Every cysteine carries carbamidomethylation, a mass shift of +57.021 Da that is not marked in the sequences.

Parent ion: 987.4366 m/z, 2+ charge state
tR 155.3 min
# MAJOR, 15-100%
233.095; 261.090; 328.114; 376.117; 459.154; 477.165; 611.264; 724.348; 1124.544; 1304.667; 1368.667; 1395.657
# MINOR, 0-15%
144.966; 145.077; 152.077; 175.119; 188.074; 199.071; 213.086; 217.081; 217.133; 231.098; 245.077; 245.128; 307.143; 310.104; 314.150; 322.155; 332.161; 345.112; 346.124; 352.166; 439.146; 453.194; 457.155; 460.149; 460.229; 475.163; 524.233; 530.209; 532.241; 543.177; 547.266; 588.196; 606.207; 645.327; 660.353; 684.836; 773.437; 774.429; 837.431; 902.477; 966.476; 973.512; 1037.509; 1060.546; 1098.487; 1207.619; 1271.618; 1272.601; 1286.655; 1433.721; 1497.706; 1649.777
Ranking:
- MEDTEPFSAELLSAMM(ox)R (90%)
- MEDTEPFSAELLSAM(ox)MR (5%)
The peaks do not settle the modification site.
Chemical formula: C82H132N20O30S3
Monoisotopic mass: 1972.8580 Da
Error: +0.3 ppm
Bonds covered: 15 of 16
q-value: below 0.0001
Taxon: Mus musculus
Residues the ladder does not order: M1-E2
Peak assignments (best match):
  175.119 y1
  199.071 int DT-H2O
  213.086 int TE-H2O
  217.081 int DT
  217.133 int PF-CO
  231.098 int TE
  233.095 a2
  245.077 int ED
  245.128 int PF
  261.090 b2
  314.150 int PFS-H2O
  322.155 y2
  328.114 int EDT-H2O
  332.161 int PFS
  346.124 int EDT
  376.117 b3
  453.194 y3
  459.154 b4-H2O
  475.163 int EDTE
  477.165 b4
  524.233 y4
  532.241 int PFSAE
  547.266 y5-CH4SO
  588.196 b5-H2O
  606.207 b5
  611.264 y5
  645.327 int PFSAEL
  660.353 y6-CH4SO
  684.836 y12 2+
  724.348 y6
  773.437 y7-CH4SO
  837.431 y7
  902.477 y8-CH4SO
  966.476 y8
  973.512 y9-CH4SO
  1037.509 y9
  1060.546 y10-CH4SO
  1124.544 y10
  1207.619 y11-CH4SO
  1271.618 y11
  1304.667 y12-CH4SO
  1368.667 y12
  1497.706 y13
  1649.777 y15-CH4SO

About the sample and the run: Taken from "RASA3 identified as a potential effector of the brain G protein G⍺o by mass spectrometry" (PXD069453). The biological material was derived from Mus musculus. Sample details: material: whole brain lysate immunoprecipitate; treatment: anti-Gαo IP, GDP; dose: 100 µM nucleotide; extract: gel plug in-gel tryptic digest. Cleavage enzyme: trypsin. For these measurements the instrument was Q Exactive Plus and fragmentation was done by HCD.